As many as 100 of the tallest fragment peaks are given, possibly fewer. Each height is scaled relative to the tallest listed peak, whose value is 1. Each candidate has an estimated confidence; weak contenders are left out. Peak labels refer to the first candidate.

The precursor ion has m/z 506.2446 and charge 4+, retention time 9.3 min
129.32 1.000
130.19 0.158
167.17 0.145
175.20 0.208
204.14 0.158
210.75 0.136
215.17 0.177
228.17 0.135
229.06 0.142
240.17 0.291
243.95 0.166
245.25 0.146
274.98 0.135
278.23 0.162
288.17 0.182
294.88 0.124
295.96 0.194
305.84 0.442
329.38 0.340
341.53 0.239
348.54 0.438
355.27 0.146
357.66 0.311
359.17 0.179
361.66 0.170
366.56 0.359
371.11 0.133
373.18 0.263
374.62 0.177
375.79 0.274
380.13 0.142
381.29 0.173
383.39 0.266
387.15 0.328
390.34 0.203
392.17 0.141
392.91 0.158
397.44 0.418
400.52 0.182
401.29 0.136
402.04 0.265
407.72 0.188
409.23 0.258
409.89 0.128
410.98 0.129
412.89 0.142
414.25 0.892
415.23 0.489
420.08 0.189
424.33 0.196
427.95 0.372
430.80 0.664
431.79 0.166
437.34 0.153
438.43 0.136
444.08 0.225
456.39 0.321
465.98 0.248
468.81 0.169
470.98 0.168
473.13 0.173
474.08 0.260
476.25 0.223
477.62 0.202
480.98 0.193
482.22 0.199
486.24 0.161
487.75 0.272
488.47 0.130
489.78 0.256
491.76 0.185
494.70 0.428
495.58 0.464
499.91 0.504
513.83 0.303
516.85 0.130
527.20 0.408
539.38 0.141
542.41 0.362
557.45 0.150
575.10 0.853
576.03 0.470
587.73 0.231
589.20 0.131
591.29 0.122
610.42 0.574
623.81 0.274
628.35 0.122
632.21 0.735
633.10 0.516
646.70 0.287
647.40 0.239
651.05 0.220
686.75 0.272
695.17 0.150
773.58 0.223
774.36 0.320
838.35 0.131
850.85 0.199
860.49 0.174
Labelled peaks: y4 (414.25), y11++ (575.10), y12++ (632.21), y9++ (430.80), y10++ (494.70), y5 (542.41), y15++ (774.36), b2-H2O (240.17), b3 (373.18), b4 (474.08), y8 (773.58), y1 (175.20), y9 (860.49), b8++ (437.34)
Sequence: EKDTATLNC(cam)QSSGSKPAAR via the M+1 peak
Reliability: fairly confident, 90%
Also possible: VEAADTEQTSEEVGKVSDK, doubtful, 5%
More than one peptide fits the precursor and some of the fragments.
Mods: carbamidomethylation on C9
Molecular formula: C80H137N27O32S
Theoretical neutral mass: 2019.9644 Da
Intensity explained: 22%
Bonds covered: 10 of 18
Observed mass: 2020.949 Da (M+1 peak)
Stretches of unproven order: E1-D3, A5-L7, S12-S14, P16-A18

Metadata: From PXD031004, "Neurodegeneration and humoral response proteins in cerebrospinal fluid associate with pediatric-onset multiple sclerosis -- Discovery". Species: Homo sapiens. Experimental condition: material: cerebrospinal fluid; time: first demyelinating attack. Digestion enzyme: trypsin. The measurements were made on Orbitrap Fusion. Fragment masses are of low resolution, good to about 0.5 m/z.